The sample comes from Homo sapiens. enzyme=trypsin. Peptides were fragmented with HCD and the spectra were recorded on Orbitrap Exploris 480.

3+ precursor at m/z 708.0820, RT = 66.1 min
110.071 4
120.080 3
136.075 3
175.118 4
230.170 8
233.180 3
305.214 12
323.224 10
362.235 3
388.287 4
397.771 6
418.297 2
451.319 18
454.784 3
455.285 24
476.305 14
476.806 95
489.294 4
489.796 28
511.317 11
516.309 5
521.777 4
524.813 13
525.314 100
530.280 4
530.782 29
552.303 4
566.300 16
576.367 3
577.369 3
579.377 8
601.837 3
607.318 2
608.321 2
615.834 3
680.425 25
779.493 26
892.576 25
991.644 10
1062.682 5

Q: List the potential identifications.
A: [TMTpro]-GK[TMTpro]DC[Trioxidation]AVIVTQK[TMTpro] (90%)

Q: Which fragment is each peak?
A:
ion	m/z
intact tag	305.214
b1	362.235
b2^2	397.771
y1	451.319
b3^2	455.285
b4-H2O^2	521.777
b4^2	530.782
b5^2	566.300
y2	579.377
b6-NH3^2	607.318
b6^2	615.834
y3	680.425
y4	779.493
y5	892.576
y6	991.644
y7	1062.682